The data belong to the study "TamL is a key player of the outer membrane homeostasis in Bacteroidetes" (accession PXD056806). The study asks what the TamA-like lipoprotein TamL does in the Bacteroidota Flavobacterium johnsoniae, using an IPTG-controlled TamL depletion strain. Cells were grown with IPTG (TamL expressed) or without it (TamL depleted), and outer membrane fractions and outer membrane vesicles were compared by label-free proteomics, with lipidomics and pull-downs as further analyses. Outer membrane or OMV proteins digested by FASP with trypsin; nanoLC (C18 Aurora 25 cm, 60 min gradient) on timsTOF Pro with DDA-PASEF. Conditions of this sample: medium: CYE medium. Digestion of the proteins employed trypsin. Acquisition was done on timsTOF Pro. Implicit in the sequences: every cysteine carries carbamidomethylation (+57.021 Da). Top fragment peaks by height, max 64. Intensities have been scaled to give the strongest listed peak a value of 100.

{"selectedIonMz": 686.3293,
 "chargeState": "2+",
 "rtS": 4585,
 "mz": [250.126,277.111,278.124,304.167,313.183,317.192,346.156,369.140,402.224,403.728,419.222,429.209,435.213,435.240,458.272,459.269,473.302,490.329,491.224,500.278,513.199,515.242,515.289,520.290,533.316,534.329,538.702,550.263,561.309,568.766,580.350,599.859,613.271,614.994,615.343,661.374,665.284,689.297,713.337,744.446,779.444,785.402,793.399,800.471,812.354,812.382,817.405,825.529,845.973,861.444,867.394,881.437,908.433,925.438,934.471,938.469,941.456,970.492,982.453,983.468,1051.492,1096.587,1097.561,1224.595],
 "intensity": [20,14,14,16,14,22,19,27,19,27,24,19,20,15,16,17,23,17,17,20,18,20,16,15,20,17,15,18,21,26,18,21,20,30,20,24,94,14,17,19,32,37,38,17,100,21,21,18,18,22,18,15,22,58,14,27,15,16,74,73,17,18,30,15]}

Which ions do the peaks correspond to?
435.240 [y3], 550.263 [y4], 665.284 [y5], 812.354 [y6], 925.438 [y7], 982.453 [y8], 1224.595 [y10], 429.209 [b4-18]

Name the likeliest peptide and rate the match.
FELGLFDDPYR
Chance of being right: 0.99
Competing matches: n/a

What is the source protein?
beta-glucosidase (SAMN05444388_102541, A0A1M5JHS3), residues 366 to 376 (shared; other genes: 3).

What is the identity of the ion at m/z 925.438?
The ion y7 gives the peak at m/z 925.438; it corresponds to the last 7 residues (LFDDPYR), charge 1+.

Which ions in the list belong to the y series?
y3, y4, y5, y6, y7, y8 and y10.